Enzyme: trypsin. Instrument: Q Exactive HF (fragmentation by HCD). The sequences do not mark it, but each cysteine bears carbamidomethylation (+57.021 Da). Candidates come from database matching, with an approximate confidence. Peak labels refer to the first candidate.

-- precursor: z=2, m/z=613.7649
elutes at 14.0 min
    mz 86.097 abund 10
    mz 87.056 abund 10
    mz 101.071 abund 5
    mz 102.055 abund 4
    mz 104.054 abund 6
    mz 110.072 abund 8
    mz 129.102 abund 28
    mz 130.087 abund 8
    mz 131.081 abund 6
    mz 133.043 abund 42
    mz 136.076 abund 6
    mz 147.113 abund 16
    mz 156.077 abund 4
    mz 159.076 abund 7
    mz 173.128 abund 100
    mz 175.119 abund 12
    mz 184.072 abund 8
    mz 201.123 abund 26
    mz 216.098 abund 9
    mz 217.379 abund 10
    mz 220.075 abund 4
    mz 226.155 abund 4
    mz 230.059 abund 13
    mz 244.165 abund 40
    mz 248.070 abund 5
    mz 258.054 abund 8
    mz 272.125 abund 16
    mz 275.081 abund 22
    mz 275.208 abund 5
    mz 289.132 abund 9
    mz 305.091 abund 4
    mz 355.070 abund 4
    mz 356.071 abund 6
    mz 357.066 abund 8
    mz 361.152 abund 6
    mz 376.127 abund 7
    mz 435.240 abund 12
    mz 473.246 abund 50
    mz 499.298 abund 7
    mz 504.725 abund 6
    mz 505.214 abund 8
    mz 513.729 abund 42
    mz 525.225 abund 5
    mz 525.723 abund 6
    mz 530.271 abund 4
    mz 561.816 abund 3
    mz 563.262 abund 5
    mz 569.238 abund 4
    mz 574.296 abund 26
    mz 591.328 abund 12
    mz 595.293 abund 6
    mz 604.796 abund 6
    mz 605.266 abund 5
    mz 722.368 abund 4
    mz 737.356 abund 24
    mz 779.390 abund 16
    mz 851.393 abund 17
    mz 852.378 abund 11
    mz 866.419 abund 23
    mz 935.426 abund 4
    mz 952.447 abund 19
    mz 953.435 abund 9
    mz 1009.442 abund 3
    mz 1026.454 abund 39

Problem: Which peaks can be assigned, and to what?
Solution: 175.119 = y1 +R, 473.246 = y5, 574.296 = y6 +T, 737.356 = y7 +Y, 851.393 = y8 +N, 952.447 = y9 +T, 275.081 = b2 +CN, 376.127 = b3 +T, 935.426 = y9-NH3, 258.054 = b2-NH3, 133.043 = a1, 87.056 = Imm-N, 136.076 = Imm-Y

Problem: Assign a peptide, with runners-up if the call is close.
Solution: CNTNYTPSGGR, probability 0.99